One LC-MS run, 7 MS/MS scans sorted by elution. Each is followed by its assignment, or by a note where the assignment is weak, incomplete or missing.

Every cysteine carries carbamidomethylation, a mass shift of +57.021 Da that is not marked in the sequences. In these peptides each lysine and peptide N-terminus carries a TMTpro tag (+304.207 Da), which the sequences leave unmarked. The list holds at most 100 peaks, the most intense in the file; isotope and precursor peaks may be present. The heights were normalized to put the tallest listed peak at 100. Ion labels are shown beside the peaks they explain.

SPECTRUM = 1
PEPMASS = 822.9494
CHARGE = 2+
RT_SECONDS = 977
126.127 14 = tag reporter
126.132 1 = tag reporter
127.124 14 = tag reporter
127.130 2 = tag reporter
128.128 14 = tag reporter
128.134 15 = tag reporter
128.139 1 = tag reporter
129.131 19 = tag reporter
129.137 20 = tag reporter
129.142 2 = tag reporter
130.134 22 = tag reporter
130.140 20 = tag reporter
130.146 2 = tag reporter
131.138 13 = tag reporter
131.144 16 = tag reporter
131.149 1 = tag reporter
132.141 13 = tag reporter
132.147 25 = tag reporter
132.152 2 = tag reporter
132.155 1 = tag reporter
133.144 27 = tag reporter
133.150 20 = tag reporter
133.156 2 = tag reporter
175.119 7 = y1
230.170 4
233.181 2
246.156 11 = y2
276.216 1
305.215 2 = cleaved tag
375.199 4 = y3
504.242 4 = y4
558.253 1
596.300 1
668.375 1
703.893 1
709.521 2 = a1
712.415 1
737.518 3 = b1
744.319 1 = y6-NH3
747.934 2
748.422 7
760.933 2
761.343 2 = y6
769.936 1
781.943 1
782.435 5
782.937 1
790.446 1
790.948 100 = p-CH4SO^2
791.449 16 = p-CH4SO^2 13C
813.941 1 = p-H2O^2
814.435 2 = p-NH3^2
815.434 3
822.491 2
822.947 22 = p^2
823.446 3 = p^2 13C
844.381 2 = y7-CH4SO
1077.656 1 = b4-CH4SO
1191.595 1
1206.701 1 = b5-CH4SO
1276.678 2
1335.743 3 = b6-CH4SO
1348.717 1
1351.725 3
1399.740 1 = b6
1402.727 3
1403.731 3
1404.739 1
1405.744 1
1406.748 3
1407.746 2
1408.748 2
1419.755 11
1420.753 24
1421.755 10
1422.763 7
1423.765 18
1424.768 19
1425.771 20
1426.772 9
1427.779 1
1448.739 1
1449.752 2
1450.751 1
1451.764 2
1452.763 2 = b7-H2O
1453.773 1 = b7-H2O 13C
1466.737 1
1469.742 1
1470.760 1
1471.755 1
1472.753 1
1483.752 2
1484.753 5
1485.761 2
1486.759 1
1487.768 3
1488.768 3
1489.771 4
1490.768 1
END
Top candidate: KM(+15.99)QEEEAR - highly likely, 90%
Modified residues: oxidation on M2
Formula: C56[13C]14H119N15[15N]4O23S
Monoisotopic mass: 1643.8798 Da
Bonds covered: 6 of 7
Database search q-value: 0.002
Source protein: Protein scribble homolog (SCRIB, Q14160)
Order taken from the database: Q3-E4

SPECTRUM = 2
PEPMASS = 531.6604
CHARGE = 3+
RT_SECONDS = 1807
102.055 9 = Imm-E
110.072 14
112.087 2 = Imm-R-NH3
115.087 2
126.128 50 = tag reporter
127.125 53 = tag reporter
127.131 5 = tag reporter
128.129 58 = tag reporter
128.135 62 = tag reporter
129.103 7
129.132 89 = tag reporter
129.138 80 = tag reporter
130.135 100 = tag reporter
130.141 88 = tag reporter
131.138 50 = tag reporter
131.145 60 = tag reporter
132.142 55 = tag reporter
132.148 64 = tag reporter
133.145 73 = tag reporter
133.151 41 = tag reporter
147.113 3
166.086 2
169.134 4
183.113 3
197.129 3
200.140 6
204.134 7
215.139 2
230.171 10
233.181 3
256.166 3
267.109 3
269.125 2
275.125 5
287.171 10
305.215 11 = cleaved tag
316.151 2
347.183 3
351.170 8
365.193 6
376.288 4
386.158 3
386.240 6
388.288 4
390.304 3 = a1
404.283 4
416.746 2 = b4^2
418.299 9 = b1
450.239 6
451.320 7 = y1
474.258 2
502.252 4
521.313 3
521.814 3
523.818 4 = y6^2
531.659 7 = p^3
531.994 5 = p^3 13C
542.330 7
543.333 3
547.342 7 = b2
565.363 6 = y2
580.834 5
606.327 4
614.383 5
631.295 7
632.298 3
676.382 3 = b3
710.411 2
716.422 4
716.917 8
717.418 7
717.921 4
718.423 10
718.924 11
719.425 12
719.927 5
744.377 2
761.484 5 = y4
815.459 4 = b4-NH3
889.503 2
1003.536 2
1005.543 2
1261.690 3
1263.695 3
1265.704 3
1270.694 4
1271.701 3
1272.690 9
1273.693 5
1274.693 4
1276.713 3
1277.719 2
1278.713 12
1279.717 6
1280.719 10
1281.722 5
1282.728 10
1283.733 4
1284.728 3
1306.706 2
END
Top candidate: LEERPVNK - highly likely, 90%
Modified residues: only the fixed ones
Formula: C58[13C]14H123N15[15N]4O20
Monoisotopic mass: 1591.9543 Da
Bonds covered: 6 of 7
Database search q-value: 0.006
Source protein: Nucleosome-remodeling factor subunit BPTF (BPTF, Q12830)
Order taken from the database: P5-V6

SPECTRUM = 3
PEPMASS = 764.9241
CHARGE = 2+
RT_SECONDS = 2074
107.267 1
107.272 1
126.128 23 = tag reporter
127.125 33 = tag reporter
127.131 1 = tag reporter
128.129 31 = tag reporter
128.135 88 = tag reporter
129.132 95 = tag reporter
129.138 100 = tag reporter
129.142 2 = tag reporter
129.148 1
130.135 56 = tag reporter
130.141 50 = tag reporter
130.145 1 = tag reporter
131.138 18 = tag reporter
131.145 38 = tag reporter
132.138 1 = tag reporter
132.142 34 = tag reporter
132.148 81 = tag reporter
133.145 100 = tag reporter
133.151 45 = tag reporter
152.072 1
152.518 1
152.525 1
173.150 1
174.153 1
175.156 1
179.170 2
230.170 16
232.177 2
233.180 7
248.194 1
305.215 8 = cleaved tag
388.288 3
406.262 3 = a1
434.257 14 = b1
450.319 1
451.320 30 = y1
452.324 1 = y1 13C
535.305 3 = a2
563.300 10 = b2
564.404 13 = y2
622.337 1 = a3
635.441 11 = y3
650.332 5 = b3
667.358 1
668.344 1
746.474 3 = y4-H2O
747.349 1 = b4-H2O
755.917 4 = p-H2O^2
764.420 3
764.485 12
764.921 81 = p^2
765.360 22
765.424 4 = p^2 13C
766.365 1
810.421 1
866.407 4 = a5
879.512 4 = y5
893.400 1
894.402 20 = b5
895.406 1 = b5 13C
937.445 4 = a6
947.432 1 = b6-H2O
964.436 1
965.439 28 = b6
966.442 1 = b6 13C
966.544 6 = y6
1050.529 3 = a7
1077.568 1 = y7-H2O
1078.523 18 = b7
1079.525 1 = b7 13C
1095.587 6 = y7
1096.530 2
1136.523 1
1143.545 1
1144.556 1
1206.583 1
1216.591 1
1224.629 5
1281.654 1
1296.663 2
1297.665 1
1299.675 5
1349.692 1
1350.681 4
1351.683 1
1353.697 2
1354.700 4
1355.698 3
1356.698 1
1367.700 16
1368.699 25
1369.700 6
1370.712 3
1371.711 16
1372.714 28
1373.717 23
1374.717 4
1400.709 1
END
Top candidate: EESDEALK - more likely than not, 70%; or EESDEAIK - less likely, 25%
These differ only by I and L, which have the same mass.

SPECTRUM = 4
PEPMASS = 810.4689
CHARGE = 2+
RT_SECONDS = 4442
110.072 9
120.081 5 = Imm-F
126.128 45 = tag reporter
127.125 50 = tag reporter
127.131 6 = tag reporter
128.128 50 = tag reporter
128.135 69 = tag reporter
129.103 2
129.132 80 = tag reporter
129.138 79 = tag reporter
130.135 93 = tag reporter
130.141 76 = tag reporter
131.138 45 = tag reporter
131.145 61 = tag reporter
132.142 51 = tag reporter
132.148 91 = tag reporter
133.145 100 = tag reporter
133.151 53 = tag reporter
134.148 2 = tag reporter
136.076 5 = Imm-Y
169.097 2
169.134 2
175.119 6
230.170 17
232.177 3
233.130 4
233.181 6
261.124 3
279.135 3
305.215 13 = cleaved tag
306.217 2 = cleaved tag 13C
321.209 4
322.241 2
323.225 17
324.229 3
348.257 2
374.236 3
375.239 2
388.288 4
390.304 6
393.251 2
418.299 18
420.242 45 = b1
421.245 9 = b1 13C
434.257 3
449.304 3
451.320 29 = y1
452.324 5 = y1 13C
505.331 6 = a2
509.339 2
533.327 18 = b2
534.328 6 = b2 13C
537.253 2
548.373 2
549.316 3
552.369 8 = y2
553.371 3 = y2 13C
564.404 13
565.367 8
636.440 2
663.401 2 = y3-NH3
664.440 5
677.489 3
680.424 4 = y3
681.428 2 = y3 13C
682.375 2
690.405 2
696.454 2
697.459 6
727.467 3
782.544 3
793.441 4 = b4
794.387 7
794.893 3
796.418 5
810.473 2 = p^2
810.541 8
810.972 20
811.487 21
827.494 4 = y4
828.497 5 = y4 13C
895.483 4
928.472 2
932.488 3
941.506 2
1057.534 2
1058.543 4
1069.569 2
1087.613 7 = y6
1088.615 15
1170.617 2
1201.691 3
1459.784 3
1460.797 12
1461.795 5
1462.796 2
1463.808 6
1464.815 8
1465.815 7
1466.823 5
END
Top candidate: DIPYFQTK - almost certain, 99%
Modified residues: only the fixed ones
Formula: C64[13C]14H120N12[15N]4O20
Monoisotopic mass: 1618.9216 Da
Bonds covered: 6 of 7
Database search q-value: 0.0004
Source protein: Rapamycin-insensitive companion of mTOR (RICTOR, Q6R327)
Order taken from the database: P3-Y4

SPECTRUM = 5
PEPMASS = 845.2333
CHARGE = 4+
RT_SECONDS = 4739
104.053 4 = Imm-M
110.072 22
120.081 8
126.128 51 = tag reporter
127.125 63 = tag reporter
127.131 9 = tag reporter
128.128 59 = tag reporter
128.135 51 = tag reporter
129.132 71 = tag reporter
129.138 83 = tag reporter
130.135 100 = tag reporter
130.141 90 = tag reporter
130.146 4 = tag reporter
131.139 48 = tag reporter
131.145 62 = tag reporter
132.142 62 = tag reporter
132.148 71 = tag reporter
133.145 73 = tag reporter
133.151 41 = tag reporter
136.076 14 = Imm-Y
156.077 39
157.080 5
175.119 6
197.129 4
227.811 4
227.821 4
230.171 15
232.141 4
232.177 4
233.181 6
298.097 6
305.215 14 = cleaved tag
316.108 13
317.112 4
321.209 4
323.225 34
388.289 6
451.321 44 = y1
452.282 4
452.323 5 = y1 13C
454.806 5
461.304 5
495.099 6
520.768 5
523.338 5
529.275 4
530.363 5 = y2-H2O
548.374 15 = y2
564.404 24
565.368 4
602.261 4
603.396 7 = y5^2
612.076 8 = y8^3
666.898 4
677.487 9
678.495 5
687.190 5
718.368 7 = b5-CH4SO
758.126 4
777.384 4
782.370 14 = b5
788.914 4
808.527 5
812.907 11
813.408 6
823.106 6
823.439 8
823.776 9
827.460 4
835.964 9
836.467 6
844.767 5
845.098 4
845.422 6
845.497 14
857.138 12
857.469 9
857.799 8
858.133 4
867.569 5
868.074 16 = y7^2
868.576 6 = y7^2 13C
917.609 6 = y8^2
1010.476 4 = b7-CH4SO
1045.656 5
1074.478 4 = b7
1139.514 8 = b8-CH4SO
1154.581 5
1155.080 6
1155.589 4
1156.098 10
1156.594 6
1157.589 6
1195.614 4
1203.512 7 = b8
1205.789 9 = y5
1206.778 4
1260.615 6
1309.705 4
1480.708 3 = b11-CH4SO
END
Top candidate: GM(+15.99)SADYEEILDVPKPQKPK - almost certain, 99%
Modified residues: oxidation on M2
Formula: C127[13C]28H253N27[15N]8O44S
Monoisotopic mass: 3376.9059 Da
Bonds covered: 8 of 18
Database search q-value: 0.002
Source protein: Zinc finger CCHC domain-containing protein 9 (ZCCHC9, Q8N567)
Order taken from the database: G1-D5, Y6-E7, I9-D11, P13-K14, P15-K17

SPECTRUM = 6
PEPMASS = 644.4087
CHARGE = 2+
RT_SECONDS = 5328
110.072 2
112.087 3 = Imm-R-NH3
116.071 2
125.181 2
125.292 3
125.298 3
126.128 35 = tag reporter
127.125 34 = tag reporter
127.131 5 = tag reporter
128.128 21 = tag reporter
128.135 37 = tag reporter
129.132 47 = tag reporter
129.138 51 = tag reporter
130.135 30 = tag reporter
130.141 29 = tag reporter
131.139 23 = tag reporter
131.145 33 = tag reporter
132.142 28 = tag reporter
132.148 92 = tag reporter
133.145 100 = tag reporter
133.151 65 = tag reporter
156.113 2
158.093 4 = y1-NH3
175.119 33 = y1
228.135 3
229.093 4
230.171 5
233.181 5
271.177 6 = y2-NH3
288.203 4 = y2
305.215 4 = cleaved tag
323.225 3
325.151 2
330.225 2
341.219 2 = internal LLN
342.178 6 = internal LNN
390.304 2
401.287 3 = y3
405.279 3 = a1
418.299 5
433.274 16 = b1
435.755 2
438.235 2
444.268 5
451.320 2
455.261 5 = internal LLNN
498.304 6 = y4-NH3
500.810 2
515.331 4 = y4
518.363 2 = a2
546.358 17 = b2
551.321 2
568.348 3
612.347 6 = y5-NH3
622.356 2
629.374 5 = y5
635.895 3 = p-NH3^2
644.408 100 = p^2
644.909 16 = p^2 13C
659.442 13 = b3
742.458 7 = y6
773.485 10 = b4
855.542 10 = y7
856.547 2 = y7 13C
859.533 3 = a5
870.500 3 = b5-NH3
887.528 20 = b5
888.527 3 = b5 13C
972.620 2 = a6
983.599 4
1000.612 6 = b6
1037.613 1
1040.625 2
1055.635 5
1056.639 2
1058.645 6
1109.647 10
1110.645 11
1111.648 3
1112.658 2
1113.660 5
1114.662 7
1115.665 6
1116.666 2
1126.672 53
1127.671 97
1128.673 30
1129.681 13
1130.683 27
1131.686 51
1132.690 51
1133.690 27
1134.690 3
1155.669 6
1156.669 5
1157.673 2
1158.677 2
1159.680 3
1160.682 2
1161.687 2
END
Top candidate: QLLNNILR - almost certain, 99%
Modified residues: only the fixed ones
Formula: C51[13C]7H103N15[15N]2O15
Monoisotopic mass: 1286.7995 Da
Bonds covered: 7 of 7
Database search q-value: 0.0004
Source protein: ATP-binding cassette sub-family C member 2 (ABCC2, Q92887)
Order taken from the database: none

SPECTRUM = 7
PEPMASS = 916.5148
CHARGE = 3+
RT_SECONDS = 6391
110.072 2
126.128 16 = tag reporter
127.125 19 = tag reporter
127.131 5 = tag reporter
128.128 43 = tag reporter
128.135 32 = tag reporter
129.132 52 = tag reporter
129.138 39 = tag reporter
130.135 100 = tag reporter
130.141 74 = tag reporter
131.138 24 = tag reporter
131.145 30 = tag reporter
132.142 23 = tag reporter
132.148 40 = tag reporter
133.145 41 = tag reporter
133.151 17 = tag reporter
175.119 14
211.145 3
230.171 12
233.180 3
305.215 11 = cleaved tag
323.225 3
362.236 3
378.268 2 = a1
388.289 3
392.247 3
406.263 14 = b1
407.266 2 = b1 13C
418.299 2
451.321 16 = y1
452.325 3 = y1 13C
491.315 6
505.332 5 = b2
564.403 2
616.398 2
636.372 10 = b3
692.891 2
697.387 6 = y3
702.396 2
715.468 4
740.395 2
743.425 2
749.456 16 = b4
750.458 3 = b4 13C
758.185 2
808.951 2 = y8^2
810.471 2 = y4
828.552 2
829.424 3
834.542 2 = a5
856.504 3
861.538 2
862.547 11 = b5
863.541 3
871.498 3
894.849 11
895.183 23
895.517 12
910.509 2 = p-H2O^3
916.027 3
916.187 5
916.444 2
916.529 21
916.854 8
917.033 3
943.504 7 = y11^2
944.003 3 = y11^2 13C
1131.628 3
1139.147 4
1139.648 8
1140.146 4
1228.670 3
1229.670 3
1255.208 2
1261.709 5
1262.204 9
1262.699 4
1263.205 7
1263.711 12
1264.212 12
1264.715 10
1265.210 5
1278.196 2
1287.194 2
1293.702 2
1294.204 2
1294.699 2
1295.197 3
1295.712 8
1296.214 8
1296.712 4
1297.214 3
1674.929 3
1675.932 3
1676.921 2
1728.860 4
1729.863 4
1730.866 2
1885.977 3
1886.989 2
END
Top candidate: TVMLIPGDKMNEIMDK - almost certain, 99%
Modified residues: only the fixed ones
Formula: C102[13C]21H210N22[15N]6O34S3
Monoisotopic mass: 2746.5253 Da
Bonds covered: 9 of 15
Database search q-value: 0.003
Source protein: BRCA2 and CDKN1A-interacting protein (BCCIP, Q9P287)
Order taken from the database: P6-D8, K9-E12, M14-D15

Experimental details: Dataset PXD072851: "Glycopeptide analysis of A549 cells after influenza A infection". The sample: organism: Homo sapiens; influenza A virus; strain: A549; material: cells; fraction: F13. Protease: trypsin. The experiment used HCD for fragmentation.